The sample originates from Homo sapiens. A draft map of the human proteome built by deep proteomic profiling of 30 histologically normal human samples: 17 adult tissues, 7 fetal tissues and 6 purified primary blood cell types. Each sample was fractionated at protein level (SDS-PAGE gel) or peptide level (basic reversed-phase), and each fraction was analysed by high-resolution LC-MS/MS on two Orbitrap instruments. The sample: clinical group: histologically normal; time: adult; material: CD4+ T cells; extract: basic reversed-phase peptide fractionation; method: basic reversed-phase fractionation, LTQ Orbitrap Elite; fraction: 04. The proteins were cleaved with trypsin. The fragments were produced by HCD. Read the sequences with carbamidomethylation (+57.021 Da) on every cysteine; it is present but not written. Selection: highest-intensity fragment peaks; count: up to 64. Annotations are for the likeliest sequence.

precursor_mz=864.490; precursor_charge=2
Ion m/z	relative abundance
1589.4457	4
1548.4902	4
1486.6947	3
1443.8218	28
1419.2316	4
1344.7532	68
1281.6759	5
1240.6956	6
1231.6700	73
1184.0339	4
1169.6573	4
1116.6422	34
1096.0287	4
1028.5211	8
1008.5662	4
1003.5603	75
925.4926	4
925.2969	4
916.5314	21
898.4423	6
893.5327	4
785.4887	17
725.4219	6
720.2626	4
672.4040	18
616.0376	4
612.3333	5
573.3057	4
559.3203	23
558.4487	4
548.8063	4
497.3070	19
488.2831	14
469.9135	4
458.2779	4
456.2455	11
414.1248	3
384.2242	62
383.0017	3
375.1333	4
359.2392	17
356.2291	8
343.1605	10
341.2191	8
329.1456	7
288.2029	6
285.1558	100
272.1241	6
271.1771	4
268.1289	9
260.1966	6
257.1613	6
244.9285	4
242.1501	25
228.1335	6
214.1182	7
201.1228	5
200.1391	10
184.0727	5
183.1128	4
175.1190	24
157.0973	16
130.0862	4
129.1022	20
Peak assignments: 175.1190 [y1 +R] | 288.2029 [y2 +I] | 359.2392 [y3 +A] | 488.2831 [y4 +E] | 559.3203 [y5 +A] | 672.4040 [y6 +L] | 785.4887 [y7 +I] | 916.5314 [y8 +M] | 1003.5603 [y9 +S] | 1116.6422 [y10 +I] | 1231.6700 [y11 +D] | 1344.7532 [y12 +I] | 1443.8218 [y13 +V] | 157.0973 [b1 +[Carbamyl]-I] | 285.1558 [b2 +Q] | 384.2242 [b3 +V] | 497.3070 [b4 +I] | 612.3333 [b5 +D] | 725.4219 [b6 +I] | 1169.6573 [b10] | 1240.6956 [b11 +A] | 271.1771 [y2-17] | 268.1289 [b2-17] | 129.1022 [a1] | 257.1613 [a2] | 356.2291 [a3] | 183.1128 [int. IS-18] | 200.1391 [int. QV-28] | 201.1228 [int. IS] | 228.1335 [int. QV] | 272.1241 [int. AEA] | 341.2191 [int. QVI] | 456.2455 [int. QVID]
Ranked matches:
  [Carbamyl]-IQVIDISMILAEAIR [0.99]
PTMs: carbamylation on the N-terminus
Elemental formula: C76H134N20O23S
Calculated mass: 1726.9651 Da
Explained intensity: 82%
Bonds covered: 14 of 14
Neutral mass: 1726.965 Da
Stretches of unproven order: none